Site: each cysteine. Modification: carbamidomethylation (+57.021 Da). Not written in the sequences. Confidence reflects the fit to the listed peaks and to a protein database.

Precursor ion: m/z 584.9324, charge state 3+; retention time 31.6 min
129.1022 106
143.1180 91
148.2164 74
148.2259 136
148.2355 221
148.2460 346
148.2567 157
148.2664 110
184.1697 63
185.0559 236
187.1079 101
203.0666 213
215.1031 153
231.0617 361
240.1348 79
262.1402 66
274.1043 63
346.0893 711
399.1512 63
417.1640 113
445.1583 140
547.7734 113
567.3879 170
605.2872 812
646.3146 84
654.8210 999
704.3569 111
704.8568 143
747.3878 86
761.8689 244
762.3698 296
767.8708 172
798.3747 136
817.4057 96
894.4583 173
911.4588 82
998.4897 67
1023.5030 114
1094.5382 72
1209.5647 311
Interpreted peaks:
262.1402	y2 +DK
747.3878	y6
894.4583	y7 +F
1023.5030	y8 +E
1094.5382	y9 +A
547.7734	y9^2
1209.5647	y10 +D
605.2872	y10^2
654.8210	y11^2 +V
704.3569	y12^2 +V
761.8689	y13^2 +D
231.0617	b2 +DD
346.0893	b3 +D
445.1583	b4 +V
129.1022	y1-H2O
187.1079	y3-NH3^2
203.0666	a2
417.1640	a4
215.1031	int DV
704.8568	y12^2 13C
762.3698	y13^2 13C
First choice: DDDVVDAEFEEVKDK (confidence 99%)
Elemental formula: C74H113N17O32 | Calculated mass: 1751.7738 Da | Precursor error: +0.9 ppm | Explained intensity: 69% | Bond coverage: 9 of 14 | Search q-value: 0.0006 | Residues whose order the peaks leave open: E10-K13, D14-K15

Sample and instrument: Digest: trypsin. Spectra from Orbitrap Eclipse.